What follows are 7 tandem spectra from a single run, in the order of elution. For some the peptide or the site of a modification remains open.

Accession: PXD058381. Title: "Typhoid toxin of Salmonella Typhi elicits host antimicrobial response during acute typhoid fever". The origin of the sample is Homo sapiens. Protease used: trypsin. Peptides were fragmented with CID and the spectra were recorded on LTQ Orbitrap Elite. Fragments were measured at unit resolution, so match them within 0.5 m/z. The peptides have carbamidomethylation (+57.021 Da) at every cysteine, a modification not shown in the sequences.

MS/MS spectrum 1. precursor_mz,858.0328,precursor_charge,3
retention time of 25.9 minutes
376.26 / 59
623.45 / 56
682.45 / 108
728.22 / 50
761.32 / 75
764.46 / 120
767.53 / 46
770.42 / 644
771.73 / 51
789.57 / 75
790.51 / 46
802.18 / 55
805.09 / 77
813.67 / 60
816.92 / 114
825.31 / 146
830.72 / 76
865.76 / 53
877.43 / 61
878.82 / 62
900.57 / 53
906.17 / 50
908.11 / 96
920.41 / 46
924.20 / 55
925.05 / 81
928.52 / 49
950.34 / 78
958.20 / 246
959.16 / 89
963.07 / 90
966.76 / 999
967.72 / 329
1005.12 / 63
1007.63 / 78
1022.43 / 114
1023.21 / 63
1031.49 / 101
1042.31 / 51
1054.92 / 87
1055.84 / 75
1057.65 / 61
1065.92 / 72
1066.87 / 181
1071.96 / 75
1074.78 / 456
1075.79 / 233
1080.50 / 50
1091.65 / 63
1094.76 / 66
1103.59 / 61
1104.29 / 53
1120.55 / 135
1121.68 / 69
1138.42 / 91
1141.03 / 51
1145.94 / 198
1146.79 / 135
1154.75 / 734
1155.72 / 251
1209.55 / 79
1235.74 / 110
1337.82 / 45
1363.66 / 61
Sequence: TYCSEPEKVDKDNED[Dehydrated]FQESNR
ID confidence: 40%
Alternatives: TYCSEPEKVDKDNEDFQE[Dehydrated]SNR [20%]; TYCSEPEKVDKDNEDFQES[Dehydrated]NR [10%]; TYCSEPEKVDKD[Dehydrated]NEDFQESNR [10%]
These differ only in where the modification sits.
Peak labels under the best match:
* 376.26 = y3
* 682.45 = y11^2+
* 770.42 = y19^3+
* 789.57 = y13^2+
* 877.43 = y7
* 966.76 = y16^2+
* 1022.43 = y17-17^2+ or y17-18^2+
* 1074.78 = y18^2+
* 1120.55 = y9
* 1121.68 = y9 13C
* 1145.94 = y19-17^2+ or y19-18^2+
* 1154.75 = y19^2+
* 1209.55 = b10
* 1235.74 = y20^2+ or y10
* 1363.66 = y11

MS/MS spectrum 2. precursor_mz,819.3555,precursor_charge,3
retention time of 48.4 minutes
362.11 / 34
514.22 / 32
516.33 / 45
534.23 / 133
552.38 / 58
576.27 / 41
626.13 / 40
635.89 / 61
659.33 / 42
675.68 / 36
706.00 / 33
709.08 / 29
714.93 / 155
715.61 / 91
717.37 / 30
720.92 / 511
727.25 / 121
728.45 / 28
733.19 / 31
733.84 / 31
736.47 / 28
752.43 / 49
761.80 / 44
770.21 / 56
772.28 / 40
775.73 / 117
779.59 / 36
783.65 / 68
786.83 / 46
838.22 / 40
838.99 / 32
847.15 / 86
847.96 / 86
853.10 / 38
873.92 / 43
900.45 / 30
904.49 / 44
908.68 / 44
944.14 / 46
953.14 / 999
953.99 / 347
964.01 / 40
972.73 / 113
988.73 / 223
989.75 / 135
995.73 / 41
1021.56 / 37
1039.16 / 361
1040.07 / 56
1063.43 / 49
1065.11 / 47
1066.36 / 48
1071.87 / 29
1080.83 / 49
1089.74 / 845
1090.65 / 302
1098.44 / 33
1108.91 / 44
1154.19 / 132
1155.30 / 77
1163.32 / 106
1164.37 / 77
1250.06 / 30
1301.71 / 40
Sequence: MFTTAPDQVDKED[Dehydrated]EDFQESNK
ID confidence: 30%
Alternatives: MFTTAPDQVDKEDED[Dehydrated]FQESNK [30%]; MFTTAPDQVD[Dehydrated]KEDEDFQESNK [10%]; MFTTAPDQVDKE[Dehydrated]DEDFQESNK [5%]
These differ only in where the modification sits.
Peak labels under the best match:
* 362.11 = b3-18
* 534.23 = b5-18
* 552.38 = b5
* 720.92 = y19-18^3+
* 752.43 = y6
* 775.73 = y20^3+
* 847.15 = y14^2+
* 853.10 = b15^2+
* 904.49 = y15^2+
* 953.14 = y16^2+
* 988.73 = y17^2+
* 1039.16 = y18^2+
* 1089.74 = y19^2+
* 1098.44 = b19^2+
* 1154.19 = y20-18^2+
* 1163.32 = y20^2+

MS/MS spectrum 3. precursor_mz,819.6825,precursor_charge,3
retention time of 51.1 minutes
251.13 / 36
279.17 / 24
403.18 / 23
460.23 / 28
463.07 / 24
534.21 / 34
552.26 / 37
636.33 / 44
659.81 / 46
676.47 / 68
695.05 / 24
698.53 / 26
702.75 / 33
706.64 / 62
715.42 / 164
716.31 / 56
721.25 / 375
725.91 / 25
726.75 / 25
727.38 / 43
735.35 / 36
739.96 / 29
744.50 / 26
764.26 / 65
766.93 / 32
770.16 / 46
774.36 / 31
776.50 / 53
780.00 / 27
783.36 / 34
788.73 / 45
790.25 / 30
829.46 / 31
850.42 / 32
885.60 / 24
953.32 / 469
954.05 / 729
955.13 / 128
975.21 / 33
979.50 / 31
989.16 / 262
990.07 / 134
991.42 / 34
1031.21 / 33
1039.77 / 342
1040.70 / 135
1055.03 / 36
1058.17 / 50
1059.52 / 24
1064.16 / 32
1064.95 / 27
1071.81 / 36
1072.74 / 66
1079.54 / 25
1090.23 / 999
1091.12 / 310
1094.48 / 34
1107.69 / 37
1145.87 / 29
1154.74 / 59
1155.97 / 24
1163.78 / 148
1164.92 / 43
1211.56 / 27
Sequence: MFTTAPDQVDKEDEDFQESN[Ammonia-loss]K
ID confidence: 70%
Peak labels:
* 251.13 = a2
* 279.17 = b2
* 460.23 = y4
* 534.21 = b5-18
* 552.26 = b5
* 676.47 = y11^2+
* 721.25 = y19-18^3+
* 735.35 = y6
* 739.96 = b13^2+
* 764.26 = b7
* 783.36 = y13^2+
* 850.42 = y7
* 953.32 = y16^2+
* 979.50 = y8
* 989.16 = y17^2+
* 991.42 = b9
* 1039.77 = y18^2+
* 1064.16 = b18^2+
* 1090.23 = y19^2+
* 1094.48 = y9
* 1107.69 = b19^2+
* 1163.78 = y20^2+

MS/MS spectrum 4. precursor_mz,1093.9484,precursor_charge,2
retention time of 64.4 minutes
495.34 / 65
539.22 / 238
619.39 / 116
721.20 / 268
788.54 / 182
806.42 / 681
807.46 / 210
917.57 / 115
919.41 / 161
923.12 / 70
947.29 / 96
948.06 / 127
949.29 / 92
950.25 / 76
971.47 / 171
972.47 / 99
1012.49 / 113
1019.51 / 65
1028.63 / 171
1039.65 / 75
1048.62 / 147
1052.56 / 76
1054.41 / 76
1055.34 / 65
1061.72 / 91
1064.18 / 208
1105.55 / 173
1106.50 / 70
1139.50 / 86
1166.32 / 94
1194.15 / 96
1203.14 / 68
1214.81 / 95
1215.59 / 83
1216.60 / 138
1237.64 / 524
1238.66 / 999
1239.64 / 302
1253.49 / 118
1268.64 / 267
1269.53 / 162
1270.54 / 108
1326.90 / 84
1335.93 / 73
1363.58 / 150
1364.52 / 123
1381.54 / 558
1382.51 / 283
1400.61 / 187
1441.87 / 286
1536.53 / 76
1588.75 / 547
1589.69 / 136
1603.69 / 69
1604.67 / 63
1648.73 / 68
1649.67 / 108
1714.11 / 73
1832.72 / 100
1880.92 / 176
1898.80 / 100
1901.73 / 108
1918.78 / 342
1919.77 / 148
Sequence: MHSMN[Ammonia-loss]GFMYGNQPGLTMCK
ID confidence: 70%
Peak labels:
* 539.22 = y4
* 806.42 = y7
* 807.46 = y7 13C
* 917.57 = y8-17
* 919.41 = b8
* 1019.51 = y18-18^2+
* 1028.63 = y18^2+
* 1048.62 = y9
* 1054.41 = a9
* 1105.55 = y10
* 1106.50 = y10 13C
* 1139.50 = b10
* 1253.49 = b11
* 1268.64 = y11
* 1269.53 = y11 13C
* 1363.58 = b12-18
* 1381.54 = b12
* 1382.51 = b12 13C
* 1603.69 = y14
* 1604.67 = y14 13C
* 1648.73 = b15
* 1880.92 = b17
* 1901.73 = y17-17
* 1918.78 = y17
* 1919.77 = y17 13C

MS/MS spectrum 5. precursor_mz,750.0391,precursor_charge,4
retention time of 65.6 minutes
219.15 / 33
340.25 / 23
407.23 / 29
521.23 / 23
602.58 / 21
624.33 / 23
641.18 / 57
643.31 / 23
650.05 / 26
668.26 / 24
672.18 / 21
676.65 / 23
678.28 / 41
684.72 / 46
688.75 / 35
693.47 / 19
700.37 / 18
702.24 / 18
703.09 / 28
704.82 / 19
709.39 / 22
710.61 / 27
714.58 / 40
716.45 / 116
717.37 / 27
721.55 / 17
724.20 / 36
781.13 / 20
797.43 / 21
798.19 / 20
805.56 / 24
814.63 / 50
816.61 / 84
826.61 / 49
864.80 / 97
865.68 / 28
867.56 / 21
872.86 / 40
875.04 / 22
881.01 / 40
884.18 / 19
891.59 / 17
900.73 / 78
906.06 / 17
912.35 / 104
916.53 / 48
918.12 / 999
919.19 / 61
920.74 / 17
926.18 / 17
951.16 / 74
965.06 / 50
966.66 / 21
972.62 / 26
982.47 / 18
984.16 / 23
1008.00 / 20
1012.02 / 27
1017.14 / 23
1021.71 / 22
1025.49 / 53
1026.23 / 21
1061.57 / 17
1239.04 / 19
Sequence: none found

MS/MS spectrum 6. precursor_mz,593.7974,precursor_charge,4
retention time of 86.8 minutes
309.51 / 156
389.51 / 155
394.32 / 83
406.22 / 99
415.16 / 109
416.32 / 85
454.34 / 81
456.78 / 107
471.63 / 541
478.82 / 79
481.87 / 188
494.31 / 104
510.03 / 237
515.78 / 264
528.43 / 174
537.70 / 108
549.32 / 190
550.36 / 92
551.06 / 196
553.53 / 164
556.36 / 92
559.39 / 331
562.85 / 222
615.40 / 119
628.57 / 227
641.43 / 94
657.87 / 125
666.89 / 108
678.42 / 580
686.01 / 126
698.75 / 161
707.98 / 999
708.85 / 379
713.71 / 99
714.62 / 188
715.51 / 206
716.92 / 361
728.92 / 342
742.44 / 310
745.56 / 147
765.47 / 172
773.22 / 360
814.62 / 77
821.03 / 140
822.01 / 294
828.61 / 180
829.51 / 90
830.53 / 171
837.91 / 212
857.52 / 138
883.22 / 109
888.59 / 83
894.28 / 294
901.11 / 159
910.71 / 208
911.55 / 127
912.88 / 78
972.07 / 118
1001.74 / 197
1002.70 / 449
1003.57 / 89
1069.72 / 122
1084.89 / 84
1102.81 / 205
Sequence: DKDQEVLLQTFLD[Dehydrated]DASPGDKR
ID confidence: 10%
Alternatives: DKDQEVLLQTFLDD[Dehydrated]ASPGDKR [10%]; DKDQEVLLQTFLDDASPGD[Dehydrated]KR [5%]
These differ only in where the modification sits.
Peak labels under the best match:
* 471.63 = b8^2+ or y9^2+
* 528.43 = y10^2+
* 773.22 = y14^2+
* 822.01 = b14^2+
* 857.52 = b15^2+
* 901.11 = b16^2+
* 1069.72 = b9

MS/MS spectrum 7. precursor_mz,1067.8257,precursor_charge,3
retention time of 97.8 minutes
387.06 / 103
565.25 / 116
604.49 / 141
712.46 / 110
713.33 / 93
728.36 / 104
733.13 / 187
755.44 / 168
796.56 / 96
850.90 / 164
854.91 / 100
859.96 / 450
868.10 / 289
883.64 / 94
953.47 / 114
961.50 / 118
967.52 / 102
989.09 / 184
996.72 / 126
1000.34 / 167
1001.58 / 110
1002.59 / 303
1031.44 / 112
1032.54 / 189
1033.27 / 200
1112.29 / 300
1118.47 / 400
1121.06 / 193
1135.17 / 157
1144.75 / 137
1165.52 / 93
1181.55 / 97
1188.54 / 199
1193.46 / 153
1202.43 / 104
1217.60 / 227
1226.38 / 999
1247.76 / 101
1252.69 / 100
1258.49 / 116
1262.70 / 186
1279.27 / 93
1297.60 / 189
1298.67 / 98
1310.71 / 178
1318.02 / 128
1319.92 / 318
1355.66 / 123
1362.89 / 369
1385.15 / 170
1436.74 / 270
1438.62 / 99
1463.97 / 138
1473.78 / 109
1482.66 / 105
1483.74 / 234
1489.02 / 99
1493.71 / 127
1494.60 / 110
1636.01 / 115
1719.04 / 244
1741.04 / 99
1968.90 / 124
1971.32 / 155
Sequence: D[Dehydrated]GWHSWPIAHQWPQGPSAVDAAFSWEEK
ID confidence: 35%
Peak labels:
* 565.25 = b5
* 854.91 = b14^2+
* 859.96 = y16^2+
* 883.64 = b15^2+
* 961.50 = b8
* 967.52 = y8
* 1032.54 = b9
* 1112.29 = y20-18^2+
* 1118.47 = b20^2+
* 1121.06 = y20^2+
* 1144.75 = b21-18^2+
* 1181.55 = y10
* 1226.38 = y22^2+
* 1252.69 = y11
* 1262.70 = b23^2+
* 1297.60 = b11
* 1298.67 = b11 13C
* 1362.89 = y24^2+
* 1436.74 = y13
* 1463.97 = b26^2+
* 1483.74 = b12
* 1493.71 = y14
* 1494.60 = y14 13C